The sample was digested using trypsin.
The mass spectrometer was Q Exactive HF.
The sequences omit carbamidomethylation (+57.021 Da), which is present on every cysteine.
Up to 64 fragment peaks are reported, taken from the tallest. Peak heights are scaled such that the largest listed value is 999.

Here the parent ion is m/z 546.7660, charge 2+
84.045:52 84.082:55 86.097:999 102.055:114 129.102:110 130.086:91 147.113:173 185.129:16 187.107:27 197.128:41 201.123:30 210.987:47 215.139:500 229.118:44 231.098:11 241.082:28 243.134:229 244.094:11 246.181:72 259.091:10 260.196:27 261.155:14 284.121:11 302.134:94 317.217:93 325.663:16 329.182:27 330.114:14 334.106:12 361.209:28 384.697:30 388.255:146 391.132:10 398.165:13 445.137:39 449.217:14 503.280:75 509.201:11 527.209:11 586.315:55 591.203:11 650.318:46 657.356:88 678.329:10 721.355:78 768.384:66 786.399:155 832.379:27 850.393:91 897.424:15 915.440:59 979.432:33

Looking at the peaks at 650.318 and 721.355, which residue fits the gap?
The interval measures 71.037 and matches alanine (A), residue mass 71.037.

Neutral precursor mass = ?
Neutral mass = 2 × (m/z − 1.00728) = 1091.517 Da.

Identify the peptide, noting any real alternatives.
LEEAM[Oxidation]DAGIK
Conf.: very strong

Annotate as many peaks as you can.
84.045 → immonium E-H2O
84.082 → immonium K-NH3
86.097 → immonium L/I
102.055 → immonium E
129.102 → y1-H2O
130.086 → y1-NH3
147.113 → y1
215.139 → a2
231.098 → internal EE-CO
241.082 → internal EE-H2O
243.134 → b2
244.094 → internal DAG
259.091 → internal EE
260.196 → y2
317.217 → y3
325.663 → y6++
334.106 → internal AM[Oxidation]D
388.255 → y4
503.280 → y5
586.315 → y6-CH4SO
650.318 → y6
657.356 → y7-CH4SO
721.355 → y7
786.399 → y8-CH4SO
832.379 → y8-H2O
850.393 → y8
915.440 → y9-CH4SO
979.432 → y9

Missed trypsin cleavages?
No, none.

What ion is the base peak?
Identity of m/z 86.097: immonium L/I - the immonium ion of leucine or isoleucine.